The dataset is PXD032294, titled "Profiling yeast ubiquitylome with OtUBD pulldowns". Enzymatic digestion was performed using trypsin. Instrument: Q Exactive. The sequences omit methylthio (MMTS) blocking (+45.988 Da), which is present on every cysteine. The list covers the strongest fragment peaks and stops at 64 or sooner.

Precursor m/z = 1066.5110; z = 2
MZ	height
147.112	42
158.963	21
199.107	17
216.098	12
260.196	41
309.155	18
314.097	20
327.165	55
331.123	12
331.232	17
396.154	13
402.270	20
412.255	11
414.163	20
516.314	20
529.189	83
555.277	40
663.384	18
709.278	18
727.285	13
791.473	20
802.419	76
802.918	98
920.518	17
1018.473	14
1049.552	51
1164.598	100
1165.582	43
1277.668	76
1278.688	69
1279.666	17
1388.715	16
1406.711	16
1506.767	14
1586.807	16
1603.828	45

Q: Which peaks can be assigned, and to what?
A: y10 (1164.598); y14^2 isotope (802.918); b5 (529.189); y14^2 (802.419); y11 (1277.668); int. PTQ (327.165); y9 (1049.552); y14 (1603.828); y1 (147.112); y2 (260.196); int. PTQLD (555.277); y4 (402.270); b4 (414.163); y7 (791.473); y5 (516.314); b7-18 (709.278); y6 (663.384); int. PTQ-18 (309.155); y3 (331.232); y8 (920.518); int. PT (199.107); y14-17 (1586.807); y12-17 (1388.715); y13 (1506.767); b7 (727.285); b4-18 (396.154); int. SQ (216.098); int. SQD (331.123)

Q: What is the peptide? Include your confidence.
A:
1) (-17.03)-QSSQDPTQLDEEKFNAAIK, 99%

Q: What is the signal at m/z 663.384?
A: m/z 663.384 = y6; the last 6 residues (FNAAIK), charge 1+.

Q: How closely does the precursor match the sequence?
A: The calculated m/z is 1066.5107, so the error is +0.2 ppm.